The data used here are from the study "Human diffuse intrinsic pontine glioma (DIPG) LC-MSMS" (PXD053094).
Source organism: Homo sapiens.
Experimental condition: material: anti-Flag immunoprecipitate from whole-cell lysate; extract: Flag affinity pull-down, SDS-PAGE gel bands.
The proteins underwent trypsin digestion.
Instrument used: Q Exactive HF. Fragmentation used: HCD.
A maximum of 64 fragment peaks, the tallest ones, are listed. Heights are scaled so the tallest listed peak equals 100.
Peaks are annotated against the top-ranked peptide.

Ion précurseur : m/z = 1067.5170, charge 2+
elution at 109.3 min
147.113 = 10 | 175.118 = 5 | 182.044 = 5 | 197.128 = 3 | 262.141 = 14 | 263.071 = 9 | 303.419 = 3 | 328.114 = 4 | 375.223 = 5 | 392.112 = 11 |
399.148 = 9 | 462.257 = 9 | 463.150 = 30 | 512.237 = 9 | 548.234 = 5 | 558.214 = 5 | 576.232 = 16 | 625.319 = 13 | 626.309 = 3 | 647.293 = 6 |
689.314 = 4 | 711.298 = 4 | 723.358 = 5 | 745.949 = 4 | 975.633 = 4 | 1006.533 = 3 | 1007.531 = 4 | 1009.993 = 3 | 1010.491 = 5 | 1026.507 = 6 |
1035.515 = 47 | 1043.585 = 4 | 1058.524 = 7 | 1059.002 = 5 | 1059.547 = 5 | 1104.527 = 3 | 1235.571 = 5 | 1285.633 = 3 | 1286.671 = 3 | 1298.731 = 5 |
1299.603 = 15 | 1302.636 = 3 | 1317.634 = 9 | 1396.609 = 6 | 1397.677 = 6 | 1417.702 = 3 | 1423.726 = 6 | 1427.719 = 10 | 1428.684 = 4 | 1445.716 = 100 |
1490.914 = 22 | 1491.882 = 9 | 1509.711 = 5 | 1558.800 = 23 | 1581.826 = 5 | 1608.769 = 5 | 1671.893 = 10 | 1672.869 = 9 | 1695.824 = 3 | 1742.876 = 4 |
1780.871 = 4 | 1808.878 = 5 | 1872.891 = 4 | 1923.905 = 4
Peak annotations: -
Peptide: no reliable match
Observed mass: 2133.019 Da